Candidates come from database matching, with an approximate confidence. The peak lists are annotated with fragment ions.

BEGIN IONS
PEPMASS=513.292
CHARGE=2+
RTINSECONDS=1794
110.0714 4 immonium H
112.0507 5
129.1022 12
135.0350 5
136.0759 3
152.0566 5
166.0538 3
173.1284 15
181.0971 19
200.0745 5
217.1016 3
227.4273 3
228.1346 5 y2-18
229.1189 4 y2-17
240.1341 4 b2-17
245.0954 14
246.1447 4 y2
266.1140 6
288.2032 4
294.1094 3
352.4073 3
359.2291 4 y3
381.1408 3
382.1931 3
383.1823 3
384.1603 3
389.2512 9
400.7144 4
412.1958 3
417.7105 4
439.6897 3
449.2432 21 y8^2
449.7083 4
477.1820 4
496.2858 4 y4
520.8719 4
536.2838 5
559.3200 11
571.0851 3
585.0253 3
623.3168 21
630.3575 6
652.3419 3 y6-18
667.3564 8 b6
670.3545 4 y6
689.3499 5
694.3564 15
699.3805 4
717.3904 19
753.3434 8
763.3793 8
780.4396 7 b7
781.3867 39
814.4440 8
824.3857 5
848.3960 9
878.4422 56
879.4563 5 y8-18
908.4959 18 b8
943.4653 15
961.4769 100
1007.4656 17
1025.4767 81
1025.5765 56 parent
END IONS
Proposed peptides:
1. KQVSSHIQV [strong]
Modified residues: none | Molecular formula: C44H76N14O14 | Theoretical neutral mass: 1024.5665 Da | Backbone bonds with an ion: 6 of 8 | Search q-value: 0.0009 | Stretches of unproven order: Q2-V3

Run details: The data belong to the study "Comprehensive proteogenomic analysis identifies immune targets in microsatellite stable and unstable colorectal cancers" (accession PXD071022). organism=Homo sapiens. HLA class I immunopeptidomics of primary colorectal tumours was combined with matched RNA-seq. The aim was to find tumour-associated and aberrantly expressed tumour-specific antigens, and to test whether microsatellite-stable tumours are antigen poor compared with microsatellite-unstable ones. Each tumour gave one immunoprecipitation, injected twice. Sample details: material: primary tumor tissue (rectum); clinical group: rectum adenocarcinoma; extract: HLA class I peptides (W6/32 immunoprecipitation). No protease was used to prepare these peptides. Spectra from Orbitrap Ascend.